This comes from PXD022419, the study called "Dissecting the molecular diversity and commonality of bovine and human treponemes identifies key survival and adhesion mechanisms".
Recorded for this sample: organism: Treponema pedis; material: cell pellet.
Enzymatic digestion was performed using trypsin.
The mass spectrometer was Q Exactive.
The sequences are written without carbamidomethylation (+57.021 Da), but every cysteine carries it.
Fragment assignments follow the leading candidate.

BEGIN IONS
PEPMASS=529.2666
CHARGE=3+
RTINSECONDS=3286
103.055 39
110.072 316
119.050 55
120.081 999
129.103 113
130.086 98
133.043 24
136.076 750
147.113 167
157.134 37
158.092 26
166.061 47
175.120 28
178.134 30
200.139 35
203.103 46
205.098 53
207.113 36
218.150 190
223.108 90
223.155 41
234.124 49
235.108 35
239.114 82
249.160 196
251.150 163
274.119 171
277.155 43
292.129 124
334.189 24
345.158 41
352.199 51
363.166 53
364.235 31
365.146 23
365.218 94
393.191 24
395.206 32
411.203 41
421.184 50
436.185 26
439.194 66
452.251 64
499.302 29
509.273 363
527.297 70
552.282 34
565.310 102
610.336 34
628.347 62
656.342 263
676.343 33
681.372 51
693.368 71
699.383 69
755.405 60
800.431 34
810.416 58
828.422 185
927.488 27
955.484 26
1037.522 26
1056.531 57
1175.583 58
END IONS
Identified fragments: 136.076 (imm. Y), 565.310 (y5), 223.108 (a2), 693.368 (y6), 676.343 (y6-NH3), 395.206 (y3), 175.120 (y1), 158.092 (y1-NH3), 1037.522 (y9), 436.185 (b4), 133.043 (imm. C(cam)), 365.146 (b3)
Top candidate: SYNAICALQGLGYR
ID confidence: 99%
PTMs: only the fixed ones; Chemical formula: C69H108N20O21S; Cleavages seen: 7 of 13; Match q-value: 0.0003
Another precursor seems to contribute: YLLHTAEVFGSFAK, charge 3, m/z 528.28; its peaks: 147.113 (y1), 218.150 (y2), 277.155 (b2), 365.218 (y3), 452.251 (y4), 509.273 (y5), 527.297 (b4), 628.347 (b5), 656.342 (y6), 699.383 (b6), 828.422 (b7), 1056.531 (y10)